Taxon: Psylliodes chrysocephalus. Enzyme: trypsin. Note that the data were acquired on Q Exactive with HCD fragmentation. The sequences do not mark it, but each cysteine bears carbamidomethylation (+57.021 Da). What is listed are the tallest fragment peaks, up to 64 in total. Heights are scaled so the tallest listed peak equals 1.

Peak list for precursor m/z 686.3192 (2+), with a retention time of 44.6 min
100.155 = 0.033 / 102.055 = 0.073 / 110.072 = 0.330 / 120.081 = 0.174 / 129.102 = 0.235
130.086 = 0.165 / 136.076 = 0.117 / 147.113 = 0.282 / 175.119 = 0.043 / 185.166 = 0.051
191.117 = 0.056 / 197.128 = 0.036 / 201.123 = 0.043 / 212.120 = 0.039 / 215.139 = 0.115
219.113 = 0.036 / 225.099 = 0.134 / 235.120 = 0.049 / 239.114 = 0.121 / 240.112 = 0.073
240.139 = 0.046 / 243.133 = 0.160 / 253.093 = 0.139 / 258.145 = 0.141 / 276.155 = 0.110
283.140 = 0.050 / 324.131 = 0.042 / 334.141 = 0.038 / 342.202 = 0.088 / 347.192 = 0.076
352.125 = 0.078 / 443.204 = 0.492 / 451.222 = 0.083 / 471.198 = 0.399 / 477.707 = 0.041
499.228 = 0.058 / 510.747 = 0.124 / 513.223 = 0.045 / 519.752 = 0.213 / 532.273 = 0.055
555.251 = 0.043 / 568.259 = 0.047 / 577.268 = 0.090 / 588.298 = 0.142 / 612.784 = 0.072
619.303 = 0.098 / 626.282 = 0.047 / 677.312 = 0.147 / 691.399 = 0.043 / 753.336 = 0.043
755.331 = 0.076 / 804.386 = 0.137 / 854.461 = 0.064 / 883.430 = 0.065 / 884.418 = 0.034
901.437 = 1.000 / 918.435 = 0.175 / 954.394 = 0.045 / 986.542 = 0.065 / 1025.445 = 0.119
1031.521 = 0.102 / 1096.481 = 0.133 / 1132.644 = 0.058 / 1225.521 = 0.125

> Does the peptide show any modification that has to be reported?
No, there is none to report.

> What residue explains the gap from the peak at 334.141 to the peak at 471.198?
Taking the difference yields 137.057, in agreement with histidine (H), residue mass 137.059.

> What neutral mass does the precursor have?
The m/z less the proton mass (1.00728), all multiplied by 2, is 1370.624 Da.

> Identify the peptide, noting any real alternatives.
FADHPGQSGGAAEK 0.99

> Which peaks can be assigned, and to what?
[(102.055, "imm(E)"), (110.072, "imm(H)"), (120.081, "imm(F)"), (129.102, "y1-H2O"), (130.086, "y1-NH3"), (147.113, "y1"), (191.117, "a2"), (219.113, "b2"), (225.099, "DH-CO internal"), (235.120, "HP internal"), (253.093, "DH internal"), (258.145, "y2-H2O"), (276.155, "y2"), (283.140, "PGQ internal"), (324.131, "ADH internal"), (334.141, "b3"), (347.192, "y3"), (443.204, "a4"), (451.222, "y10++"), (471.198, "b4"), (477.707, "b10++"), (510.747, "y11-H2O++"), (513.223, "b11++"), (519.752, "y11++"), (532.273, "y6"), (577.268, "y12++"), (612.784, "y13++"), (619.303, "y7"), (677.312, "prec-H2O++"), (753.336, "b7"), (804.386, "y9"), (883.430, "y10-H2O"), (884.418, "y10-NH3"), (901.437, "y10"), (1025.445, "b11"), (1096.481, "b12"), (1225.521, "b13")]

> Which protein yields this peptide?
Myosin heavy chain, muscle (PSYICH_LOCUS1747, A0A9P0CBR1), residues 621 to 634.

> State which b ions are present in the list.
b2, b3, b4, b7, b10, b11, b12 and b13.